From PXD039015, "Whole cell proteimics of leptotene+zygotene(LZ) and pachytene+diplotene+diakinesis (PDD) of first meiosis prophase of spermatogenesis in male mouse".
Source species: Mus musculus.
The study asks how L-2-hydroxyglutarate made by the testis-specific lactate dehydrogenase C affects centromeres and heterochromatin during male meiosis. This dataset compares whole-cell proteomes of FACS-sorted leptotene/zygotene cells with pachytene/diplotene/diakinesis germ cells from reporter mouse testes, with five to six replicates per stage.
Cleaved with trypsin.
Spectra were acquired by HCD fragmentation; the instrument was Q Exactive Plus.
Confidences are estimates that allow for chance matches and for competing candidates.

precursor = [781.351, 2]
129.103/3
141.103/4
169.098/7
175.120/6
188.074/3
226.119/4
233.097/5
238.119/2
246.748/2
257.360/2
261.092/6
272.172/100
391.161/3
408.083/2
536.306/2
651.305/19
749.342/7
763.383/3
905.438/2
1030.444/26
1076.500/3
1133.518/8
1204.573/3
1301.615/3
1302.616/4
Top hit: MEPAGGGGGVSSSTDPR
Conf.: near certain, 99%
Modifications: none
Calculated mass: 1560.6838 Da
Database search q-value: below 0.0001
Protein: F-box only protein 22 (Fbxo22, Q78JE5)
Protein positions: 1-17
Species: Mus musculus
Precursor neutral mass: 1560.687 Da
Assigned peaks:
- y2, 272.172
- y15^2, 651.305
- y13, 1133.518
- y7, 749.342
- internal-PA, 169.098
- b2, 261.092
- y1, 175.120
- a2, 233.097
- internal-PAG, 226.119
- internal-PA-CO, 141.103
- y15 isotope, 1302.616
- y12, 1076.500
- y14, 1204.573
- y15, 1301.615
- y9, 905.438